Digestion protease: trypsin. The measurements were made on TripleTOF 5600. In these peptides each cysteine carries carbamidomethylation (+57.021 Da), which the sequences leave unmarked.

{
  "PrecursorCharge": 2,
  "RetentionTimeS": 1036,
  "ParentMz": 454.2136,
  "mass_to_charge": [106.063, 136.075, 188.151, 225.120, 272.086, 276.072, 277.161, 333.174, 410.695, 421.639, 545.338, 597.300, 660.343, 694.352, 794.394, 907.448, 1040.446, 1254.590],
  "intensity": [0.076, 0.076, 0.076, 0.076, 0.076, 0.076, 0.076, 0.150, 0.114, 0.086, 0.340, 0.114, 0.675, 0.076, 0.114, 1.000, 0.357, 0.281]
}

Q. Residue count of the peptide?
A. 8 residues long.

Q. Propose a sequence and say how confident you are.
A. {"SCDLVGEK": "near certain"}

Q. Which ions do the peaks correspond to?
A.
- y3, 333.174
- y7++, 410.695
- y5, 545.338
- y6, 660.343

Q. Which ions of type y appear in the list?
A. y3, y5, y6 and y7.

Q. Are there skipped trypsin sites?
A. None present.

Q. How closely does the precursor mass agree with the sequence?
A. theoretical_mz=454.2131; error=+1.1 ppm.